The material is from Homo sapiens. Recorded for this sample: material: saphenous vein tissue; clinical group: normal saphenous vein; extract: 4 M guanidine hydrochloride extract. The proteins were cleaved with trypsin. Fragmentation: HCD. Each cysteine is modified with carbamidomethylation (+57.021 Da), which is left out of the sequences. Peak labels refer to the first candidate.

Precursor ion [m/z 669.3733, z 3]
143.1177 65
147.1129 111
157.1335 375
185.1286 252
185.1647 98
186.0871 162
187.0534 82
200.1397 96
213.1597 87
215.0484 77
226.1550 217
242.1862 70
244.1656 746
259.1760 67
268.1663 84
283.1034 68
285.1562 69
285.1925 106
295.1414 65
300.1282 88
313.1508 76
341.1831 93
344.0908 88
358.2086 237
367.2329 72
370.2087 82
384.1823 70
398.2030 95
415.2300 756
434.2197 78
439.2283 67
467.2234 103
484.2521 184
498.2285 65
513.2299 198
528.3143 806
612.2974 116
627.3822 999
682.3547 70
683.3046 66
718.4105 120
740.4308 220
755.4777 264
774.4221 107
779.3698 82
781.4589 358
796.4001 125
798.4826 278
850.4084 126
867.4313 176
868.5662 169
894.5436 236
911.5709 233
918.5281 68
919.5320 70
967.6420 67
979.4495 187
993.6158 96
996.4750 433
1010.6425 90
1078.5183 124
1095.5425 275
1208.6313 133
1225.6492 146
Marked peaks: y1 at 147.1129 | a2 at 157.1335 | b2 at 185.1286 | internal-VL-CO at 185.1647 | internal-GQ at 186.0871 | internal-VL at 213.1597 | y2-H2O at 226.1550 | y2 at 244.1656 | internal-LGN at 285.1562 | internal-LK[+43.0058] at 285.1925 | internal-NPT-H2O at 295.1414 | internal-GQN at 300.1282 | internal-NPT at 313.1508 | y3-NH3 at 341.1831 | y3 at 358.2086 | b4 at 370.2087 | y4-NH3 at 398.2030 | y4 at 415.2300 | b5-NH3 at 467.2234 | b5 at 484.2521 | internal-PTNAE at 513.2299 | y5 at 528.3143 | internal-PTNAEV at 612.2974 | y6 at 627.3822 | b7 at 682.3547 | b8-NH3 at 779.3698 | y7-NH3 at 781.4589 | b8 at 796.4001 | y7 at 798.4826 | b9-NH3 at 850.4084 | b9 at 867.4313 | y8-NH3 at 894.5436 | y8 at 911.5709 | b10-NH3 at 979.4495 | y9-NH3 at 993.6158 | b10 at 996.4750 | y9 at 1010.6425 | b11-NH3 at 1078.5183 | b11 at 1095.5425 | b12 at 1208.6313
Likeliest peptide: ALGQNPTNAEVLK[+43.0058]VLGNPK [almost certain]
Modified residues: carbamylation on K13
Formula: C87H148N26O28
Error: +1.2 ppm
Intensity explained: 80%
Cleavages seen: 15 of 18
Observed mass: 2005.098 Da